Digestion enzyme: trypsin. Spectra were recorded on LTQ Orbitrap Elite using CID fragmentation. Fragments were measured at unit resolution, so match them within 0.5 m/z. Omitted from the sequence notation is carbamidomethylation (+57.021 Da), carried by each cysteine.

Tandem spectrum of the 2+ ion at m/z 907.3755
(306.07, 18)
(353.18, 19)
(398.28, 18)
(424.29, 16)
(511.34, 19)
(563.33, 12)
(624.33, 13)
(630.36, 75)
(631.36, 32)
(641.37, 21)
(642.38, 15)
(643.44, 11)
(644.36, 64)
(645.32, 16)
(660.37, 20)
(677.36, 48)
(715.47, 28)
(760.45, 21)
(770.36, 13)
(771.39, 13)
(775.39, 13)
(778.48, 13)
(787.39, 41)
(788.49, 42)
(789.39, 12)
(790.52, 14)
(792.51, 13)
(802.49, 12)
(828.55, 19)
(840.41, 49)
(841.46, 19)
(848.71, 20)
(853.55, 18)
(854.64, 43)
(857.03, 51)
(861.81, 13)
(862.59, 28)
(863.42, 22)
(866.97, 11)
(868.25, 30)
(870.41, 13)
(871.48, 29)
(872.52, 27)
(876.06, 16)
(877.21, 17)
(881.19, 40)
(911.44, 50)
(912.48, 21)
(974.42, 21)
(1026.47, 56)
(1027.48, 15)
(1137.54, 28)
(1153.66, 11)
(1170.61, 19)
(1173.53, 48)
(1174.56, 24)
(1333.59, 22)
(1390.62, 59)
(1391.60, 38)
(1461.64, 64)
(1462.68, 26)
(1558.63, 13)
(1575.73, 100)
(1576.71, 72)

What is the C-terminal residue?
Arginine (R)

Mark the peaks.
306.07 y2, 563.33 y4, 677.36 y5, 840.41 y6, 911.44 y7, 1026.47 y8, 1173.53 y9, 1333.59 y10, 1390.62 y11, 1461.64 y12, 1575.73 y13, 857.03 y14++, 353.18 b3, 424.29 b4, 641.37 b6, 974.42 b9, 1137.54 b10, 660.37 y5-NH3, 1558.63 y13-NH3, 624.33 b6-NH3, 770.36 b7-H2O, 788.49 y13++ or b7, 841.46 y6 13C, 912.48 y7 13C, 1027.48 y8 13C, 1174.56 y9 13C, 1391.60 y11 13C, 1462.68 y12 13C, 1576.71 y13 13C

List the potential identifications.
THNAGCFDAYNQEMR
Conf.: confident, 99%

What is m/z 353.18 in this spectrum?
The ion observed at m/z 353.18 is b3. It represents the first 3 residues (THN), charge 1+.

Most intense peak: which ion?
It is y13 at m/z 1575.73: the last 13 residues (NAGCFDAYNQEMR), charge 1+.

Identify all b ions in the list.
b3, b4, b6, b9 and b10.

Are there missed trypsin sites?
No missed sites.